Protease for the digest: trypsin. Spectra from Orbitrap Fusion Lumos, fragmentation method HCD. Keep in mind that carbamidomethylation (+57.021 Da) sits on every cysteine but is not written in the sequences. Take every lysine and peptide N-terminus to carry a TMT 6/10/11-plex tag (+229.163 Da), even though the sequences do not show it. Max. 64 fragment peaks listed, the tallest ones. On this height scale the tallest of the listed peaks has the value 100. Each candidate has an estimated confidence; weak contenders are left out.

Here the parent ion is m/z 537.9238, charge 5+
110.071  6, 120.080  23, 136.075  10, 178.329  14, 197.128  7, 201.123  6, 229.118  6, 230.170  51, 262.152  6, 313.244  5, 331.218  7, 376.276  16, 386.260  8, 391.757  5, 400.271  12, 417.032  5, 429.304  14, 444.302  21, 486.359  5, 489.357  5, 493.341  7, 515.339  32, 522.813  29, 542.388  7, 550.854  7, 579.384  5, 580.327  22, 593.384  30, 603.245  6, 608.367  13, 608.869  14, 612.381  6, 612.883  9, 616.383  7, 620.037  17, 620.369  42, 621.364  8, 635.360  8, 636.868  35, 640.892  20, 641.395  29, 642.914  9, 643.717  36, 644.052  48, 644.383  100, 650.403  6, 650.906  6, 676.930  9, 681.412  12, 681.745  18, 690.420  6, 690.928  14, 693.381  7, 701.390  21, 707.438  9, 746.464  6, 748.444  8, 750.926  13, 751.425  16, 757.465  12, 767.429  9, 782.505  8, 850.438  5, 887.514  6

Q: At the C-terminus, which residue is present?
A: Lysine, written K.

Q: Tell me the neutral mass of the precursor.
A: It is 2684.583 Da, since (m/z − 1.00728) × 5 gives that value.

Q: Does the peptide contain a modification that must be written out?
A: No modifications to list.

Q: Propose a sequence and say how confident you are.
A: TLAEIAKVELDNMPLRGK (prob. 99%)

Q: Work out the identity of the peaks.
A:
internal VE-CO	201.123
internal VE	229.118
whole tag	230.170
b1	331.218
y1	376.276
y5-NH3++	391.757
y5++	400.271
internal AK	429.304
b2	444.302
b3	515.339
y7++	522.813
internal IAK	542.388
y8++	580.327
b7++	593.384
a4	616.383
y12+++	620.037
y9++	636.868
b8++	642.914
y13+++	643.717
y13+++ M+1	644.052
b4	644.383
y14+++	681.412
y14+++ M+1	681.745
y10++	701.390
b9++	707.438
y11++	750.926
y11++ M+1	751.425
b5	757.465
y5-NH3	782.505

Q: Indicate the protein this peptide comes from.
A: Non-POU domain-containing octamer-binding protein (NONO, Q15233), residues 120 to 137.